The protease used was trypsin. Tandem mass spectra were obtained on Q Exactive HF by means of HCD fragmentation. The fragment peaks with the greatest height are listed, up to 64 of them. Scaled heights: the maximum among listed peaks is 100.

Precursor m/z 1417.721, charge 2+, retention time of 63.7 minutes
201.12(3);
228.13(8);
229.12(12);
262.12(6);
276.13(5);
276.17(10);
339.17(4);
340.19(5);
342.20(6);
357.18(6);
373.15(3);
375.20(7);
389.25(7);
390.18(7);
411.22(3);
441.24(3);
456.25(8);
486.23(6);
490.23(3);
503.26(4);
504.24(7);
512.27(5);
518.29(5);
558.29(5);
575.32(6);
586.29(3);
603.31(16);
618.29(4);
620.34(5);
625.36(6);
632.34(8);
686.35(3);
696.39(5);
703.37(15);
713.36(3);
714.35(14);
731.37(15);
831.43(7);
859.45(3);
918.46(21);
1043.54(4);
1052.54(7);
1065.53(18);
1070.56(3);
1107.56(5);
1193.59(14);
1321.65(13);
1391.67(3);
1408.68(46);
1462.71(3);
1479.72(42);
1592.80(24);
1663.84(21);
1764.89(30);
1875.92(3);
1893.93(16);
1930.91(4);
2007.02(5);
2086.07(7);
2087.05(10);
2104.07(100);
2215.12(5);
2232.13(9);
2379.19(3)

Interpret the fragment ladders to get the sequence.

The precursor ion (m/z 1417.721, charge 2+) has a neutral mass of 2833.427 Da.

y series read C-terminus first; origin at water plus a proton (19.018):
y2 276.17: +257.15 = a gap that fits E + K, or R + T (order open)
y3 389.25: +113.08 = L/I
y4 518.29: +129.04 = E
y6 703.37: +185.08 = a gap that fits A + N, or G + Q (order open)
y7 831.43: +128.06 = Q
y8 918.46: +87.03 = S
y9 1065.53: +147.07 = F
y10 1193.59: +128.06 = Q
y11 1321.65: +128.06 = Q
y12 1408.68: +87.03 = S
y13 1479.72: +71.04 = A
y14 1592.80: +113.08 = L/I
y15 1663.84: +71.04 = A
y16 1764.89: +101.05 = T
y17 1893.93: +129.04 = E
y18 2007.02: +113.09 = L/I
y19 2104.07: +97.05 = P
y20 2232.13: +128.06 = Q
y21 2379.19: +147.06 = F
MH+ exceeds the last y ion by 455.24, corresponding to an open gap

From the N-terminus, the b series, with one proton (1.007) as its origin:
b2 229.12: +228.11 = a gap that fits D + L/I, or E + V, or M + P (order open)
b3 342.20: +113.08 = L/I
b4 456.25: +114.05 = N
b5 603.31: +147.06 = F
b6 731.37: +128.06 = Q
b? 1070.56: +339.19 = an open gap

From these steps alone: {228.11}LNFQPLETALASQQFSQ{185.08}EL{257.15}. L stands for leucine or isoleucine, which have the same mass.

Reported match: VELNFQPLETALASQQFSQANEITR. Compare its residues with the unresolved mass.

Gap 228.11 -> VE (228.111)
Gap 185.08 -> AN (185.080)
Gap 257.15 -> TR (257.149)
Peptide mass: 2833.425 Da (calculated).

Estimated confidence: very high, 99%
Matched peaks: 201.12: a2 | 228.13: internal-LN | 229.12: b2 | 262.12: internal-NF | 276.13: internal-FQ | 276.17: y2 | 339.17: internal-ELN-H2O | 340.19: internal-PLE | 342.20: b3 | 357.18: internal-ELN | 375.20: internal-LNF | 389.25: y3 | 390.18: internal-NFQ | 441.24: internal-PLET | 456.25: b4 | 503.26: internal-LNFQ | 504.24: internal-ELNF | 512.27: internal-PLETA | 518.29: y4 | 575.32: a5 | 586.29: b5-NH3 | 603.31: b5 | 625.36: internal-PLETAL | 686.35: y6-NH3 | 703.37: y6 | 713.36: b6-H2O | 714.35: b6-NH3 | 731.37: b6 | 831.43: y7 | 918.46: y8 | 1043.54: y19-H2O++ | 1052.54: y19++ | 1065.53: y9 | 1070.56: b9 | 1107.56: y20-H2O++ | 1193.59: y10 | 1321.65: y11 | 1408.68: y12 | 1479.72: y13 | 1592.80: y14 | 1663.84: y15 | 1764.89: y16 | 1875.92: y17-H2O | 1893.93: y17 | 2007.02: y18 | 2086.07: y19-H2O | 2087.05: y19-NH3 | 2104.07: y19 | 2215.12: y20-NH3 | 2232.13: y20 | 2379.19: y21